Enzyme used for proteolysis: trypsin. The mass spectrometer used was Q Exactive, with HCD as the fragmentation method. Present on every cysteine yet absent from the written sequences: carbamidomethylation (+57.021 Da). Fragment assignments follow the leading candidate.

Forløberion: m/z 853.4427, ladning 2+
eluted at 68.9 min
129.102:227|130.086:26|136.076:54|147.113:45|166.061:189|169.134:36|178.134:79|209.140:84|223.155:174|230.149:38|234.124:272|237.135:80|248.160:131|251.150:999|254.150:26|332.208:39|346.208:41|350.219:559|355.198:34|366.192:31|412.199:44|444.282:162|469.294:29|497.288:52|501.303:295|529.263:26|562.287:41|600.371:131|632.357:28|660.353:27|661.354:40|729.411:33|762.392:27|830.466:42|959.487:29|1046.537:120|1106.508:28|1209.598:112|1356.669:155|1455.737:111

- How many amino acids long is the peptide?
  The peptide has 15 residues.

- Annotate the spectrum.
  y(1) +K	147.113
y(2) +T	248.160
y(4) +PV	444.282
y(5) +G	501.303
y(6) +V	600.371
y(7) +E	729.411
y(8) +T	830.466
y(10) +SE	1046.537
y(11) +Y	1209.598
y(12) +F	1356.669
y(13) +V	1455.737
b(2) +LH	251.150
b(3) +V	350.219
b(4) +F	497.288
b(5) +Y	660.353
b(9)	1106.508
y(1)-H2O	129.102
y(1)-NH3	130.086
y(2)-H2O	230.149
b(3)-H2O	332.208
a(2)	223.155
a(4)	469.294
a(5)	632.357
internal HV-CO	209.140
internal HV	237.135
internal VGP	254.150
internal GPVT	355.198
imm(Y)	136.076

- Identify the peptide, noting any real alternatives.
  LHVFYSETEVGPVTK
ID confidence: confident
Also possible: none close

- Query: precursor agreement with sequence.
  Against the calculated m/z of 853.4434, the error is -0.8 ppm.

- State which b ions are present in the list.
  b2, b3, b4, b5 and b9.

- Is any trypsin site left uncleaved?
  No, none.